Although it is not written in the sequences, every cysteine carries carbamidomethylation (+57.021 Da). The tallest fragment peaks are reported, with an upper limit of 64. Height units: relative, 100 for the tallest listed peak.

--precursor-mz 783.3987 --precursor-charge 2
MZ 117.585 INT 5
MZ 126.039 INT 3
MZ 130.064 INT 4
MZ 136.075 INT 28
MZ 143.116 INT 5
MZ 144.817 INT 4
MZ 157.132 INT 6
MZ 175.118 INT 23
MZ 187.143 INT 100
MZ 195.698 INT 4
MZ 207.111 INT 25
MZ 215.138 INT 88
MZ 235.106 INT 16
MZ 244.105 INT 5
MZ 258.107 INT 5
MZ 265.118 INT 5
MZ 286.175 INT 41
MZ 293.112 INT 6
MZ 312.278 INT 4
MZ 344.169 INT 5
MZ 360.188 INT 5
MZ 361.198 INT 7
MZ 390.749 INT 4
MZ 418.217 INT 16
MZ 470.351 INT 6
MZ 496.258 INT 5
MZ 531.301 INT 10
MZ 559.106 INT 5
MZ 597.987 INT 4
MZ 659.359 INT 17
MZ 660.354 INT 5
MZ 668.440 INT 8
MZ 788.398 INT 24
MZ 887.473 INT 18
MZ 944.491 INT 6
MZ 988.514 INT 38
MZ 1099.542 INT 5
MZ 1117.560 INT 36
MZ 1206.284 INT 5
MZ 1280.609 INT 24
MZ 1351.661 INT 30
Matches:
* TLAYETVEQLGWR [0.99]
PTMs: none | Precursor mass error: -3.6 ppm | Intensity explained: 87% | From protein: Threonine synthase (thrC, A0A0K2GD70) | Residues: 215-227 | Species: Nitrospira moscoviensis | Measured neutral mass: 1564.783 Da
Fragment ions: {"175.118": "y1", "361.198": "y2", "418.217": "y3", "531.301": "y4", "659.359": "y5", "788.398": "y6", "887.473": "y7", "988.514": "y8", "1117.560": "y9", "1280.609": "y10", "1351.661": "y11", "215.138": "b2", "286.175": "b3", "344.169": "y2-NH3", "1099.542": "y9-H2O", "187.143": "a2", "207.111": "internal AY-CO", "235.106": "internal AY", "244.105": "internal GW", "258.107": "internal EQ", "265.118": "internal YE-CO", "293.112": "internal YE", "136.075": "immonium Y"}

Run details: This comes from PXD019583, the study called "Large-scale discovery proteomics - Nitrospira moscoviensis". Species: Nitrospira moscoviensis. Sample details: run type: fraction series; strain: M-1; genome: NZ_CP011801.1; material: cells; medium: NOB mineral salts medium with nitrite; setting: membrane bioreactor, steady state; extract: soluble protein fraction, high pH reversed-phase fractionated; fraction: high pH fraction 5. The protease used was trypsin. The instrument was Q Exactive.